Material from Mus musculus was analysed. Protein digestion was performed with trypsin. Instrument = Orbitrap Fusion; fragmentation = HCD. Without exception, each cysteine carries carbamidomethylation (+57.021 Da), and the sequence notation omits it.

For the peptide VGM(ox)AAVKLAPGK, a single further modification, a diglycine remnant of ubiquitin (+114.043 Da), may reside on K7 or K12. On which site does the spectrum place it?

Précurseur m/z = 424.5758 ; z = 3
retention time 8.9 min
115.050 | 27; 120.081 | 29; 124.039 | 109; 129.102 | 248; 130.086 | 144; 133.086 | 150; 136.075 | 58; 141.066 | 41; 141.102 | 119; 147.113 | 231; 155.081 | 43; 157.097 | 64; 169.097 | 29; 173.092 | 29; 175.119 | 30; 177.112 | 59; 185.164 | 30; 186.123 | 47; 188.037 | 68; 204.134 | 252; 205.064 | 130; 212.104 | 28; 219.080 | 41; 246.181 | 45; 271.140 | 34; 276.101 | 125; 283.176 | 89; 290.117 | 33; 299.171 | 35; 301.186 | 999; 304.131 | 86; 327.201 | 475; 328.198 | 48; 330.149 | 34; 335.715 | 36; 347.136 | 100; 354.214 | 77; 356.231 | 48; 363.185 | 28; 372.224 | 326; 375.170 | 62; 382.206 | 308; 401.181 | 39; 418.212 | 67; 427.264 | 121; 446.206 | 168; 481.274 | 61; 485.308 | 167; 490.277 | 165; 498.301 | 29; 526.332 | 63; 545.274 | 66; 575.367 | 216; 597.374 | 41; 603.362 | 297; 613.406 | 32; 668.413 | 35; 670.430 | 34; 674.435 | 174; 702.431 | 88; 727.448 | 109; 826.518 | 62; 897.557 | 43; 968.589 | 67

Assigned site K7: VGM(ox)AAVK(gg)LAPGK. Ion evidence (y2 at 204.134, y3 at 301.186 and y4 at 372.224) fits K7, not K12.

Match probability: 0.99
Ion assignments: y1 at 147.113 | y2 at 204.134 | y3 at 301.186 | y4 at 372.224 | y5 at 485.308 | y6 at 727.448 | y7 at 826.518 | y8 at 897.557 | y9 at 968.589 | b2 at 157.097 | b3 at 304.131 | b4 at 375.170 | b5 at 446.206 | b6 at 545.274 | y1-NH3 at 130.086 | y2-H2O at 186.123 | y3-H2O at 283.176 | y4-H2O at 354.214 | b5-CH4SO at 382.206 | b6-CH4SO at 481.274 | a2 at 129.102 | a5 at 418.212 | int(AP-CO) at 141.102 | int(PG) at 155.081 | int(AP) at 169.097 | int(GM(ox)) at 205.064 | int(M(ox)A) at 219.080 | int(GM(ox)A) at 276.101 | int(M(ox)AA) at 290.117 | int(GM(ox)AA) at 347.136 | int(K(gg)L) at 356.231 | int(K(gg)LA) at 427.264 | int(AVK(gg)L) at 526.332